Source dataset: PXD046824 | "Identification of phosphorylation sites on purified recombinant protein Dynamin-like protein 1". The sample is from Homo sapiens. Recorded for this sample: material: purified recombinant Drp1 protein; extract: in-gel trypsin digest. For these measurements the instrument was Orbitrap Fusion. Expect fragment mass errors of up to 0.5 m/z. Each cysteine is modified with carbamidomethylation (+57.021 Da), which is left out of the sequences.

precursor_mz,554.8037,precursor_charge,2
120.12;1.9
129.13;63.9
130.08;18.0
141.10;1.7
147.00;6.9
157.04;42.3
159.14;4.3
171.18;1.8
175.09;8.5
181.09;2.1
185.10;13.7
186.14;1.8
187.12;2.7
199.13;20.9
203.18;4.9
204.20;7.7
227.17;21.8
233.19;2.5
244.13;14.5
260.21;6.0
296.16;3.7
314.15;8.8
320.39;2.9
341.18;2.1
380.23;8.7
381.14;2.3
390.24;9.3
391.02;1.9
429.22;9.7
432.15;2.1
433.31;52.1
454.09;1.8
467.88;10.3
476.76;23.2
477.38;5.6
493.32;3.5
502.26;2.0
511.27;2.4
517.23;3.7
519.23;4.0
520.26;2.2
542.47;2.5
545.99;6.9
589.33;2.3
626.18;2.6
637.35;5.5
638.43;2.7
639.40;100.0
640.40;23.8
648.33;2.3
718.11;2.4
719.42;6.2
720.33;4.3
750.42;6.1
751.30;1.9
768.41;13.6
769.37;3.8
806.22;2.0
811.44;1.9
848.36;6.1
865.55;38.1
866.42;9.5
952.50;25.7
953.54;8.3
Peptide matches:
#1 KIARGLS[+79.9663]AGR (confident, 99%)
Elemental formula: C43H82N17O15P | Precursor error: +1.3 ppm | Bonds covered: 2 of 9 | Measured neutral mass: 1107.593 Da | Order not fixed by the main ion series: K1-L6, S7-G9
Peak labels: {"y1": 175.09, "b6": 639.40, "b9^2+": 467.88, "y1-H2O": 157.04, "y6-H3PO4": 542.47, "b3-NH3": 296.16}